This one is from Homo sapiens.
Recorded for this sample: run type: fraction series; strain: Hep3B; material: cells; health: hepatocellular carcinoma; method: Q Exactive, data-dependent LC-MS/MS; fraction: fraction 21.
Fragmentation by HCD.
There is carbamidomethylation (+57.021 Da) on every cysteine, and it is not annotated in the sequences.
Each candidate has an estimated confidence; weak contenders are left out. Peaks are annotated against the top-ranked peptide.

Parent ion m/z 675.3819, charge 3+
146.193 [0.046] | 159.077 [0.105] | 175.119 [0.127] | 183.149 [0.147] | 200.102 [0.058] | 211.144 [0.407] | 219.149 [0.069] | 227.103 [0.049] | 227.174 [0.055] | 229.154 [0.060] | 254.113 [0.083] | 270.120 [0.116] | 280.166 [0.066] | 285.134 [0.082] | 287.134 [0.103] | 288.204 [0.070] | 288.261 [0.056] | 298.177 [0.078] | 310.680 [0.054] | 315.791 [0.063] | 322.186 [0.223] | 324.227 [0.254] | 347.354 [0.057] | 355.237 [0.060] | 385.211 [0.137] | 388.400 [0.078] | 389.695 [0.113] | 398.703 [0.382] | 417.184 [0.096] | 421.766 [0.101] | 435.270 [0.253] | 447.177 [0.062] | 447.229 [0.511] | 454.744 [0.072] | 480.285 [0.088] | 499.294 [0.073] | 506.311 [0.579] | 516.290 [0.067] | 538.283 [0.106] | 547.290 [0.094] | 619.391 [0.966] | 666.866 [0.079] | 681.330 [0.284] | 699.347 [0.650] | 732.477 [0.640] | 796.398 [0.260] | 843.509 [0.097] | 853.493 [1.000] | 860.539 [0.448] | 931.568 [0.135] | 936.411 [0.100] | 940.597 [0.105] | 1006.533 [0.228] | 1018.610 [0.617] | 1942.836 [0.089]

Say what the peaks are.
175.12	y1 +R
288.20	y2 +L
435.27	y3 +F
506.31	y4 +A
619.39	y5 +L
732.48	y6 +L
860.54	y7 +Q
931.57	y8 +A
1018.61	y9 +S
322.19	b3 +ALH
699.35	b6 +FTE
796.40	b7 +P
398.70	b7^2+
447.23	b8^2+ +P
1006.53	b9 +I
547.29	b10^2+ +S
843.51	y7-NH3
681.33	b6-H2O
389.70	b7-H2O^2+
538.28	b10-H2O^2+
159.08	int. SA
183.15	int. PI-CO
200.10	int. AQ
211.14	int. PI
227.10	int. EP
227.17	int. LL
280.17	int. PIS-H2O
285.13	int. HF
287.13	int. SAQ
298.18	int. PIS

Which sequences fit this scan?
ALHFTEPPISAQLLAFLR
Probability correct: 99%

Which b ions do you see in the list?
b3, b6, b7, b8, b9 and b10.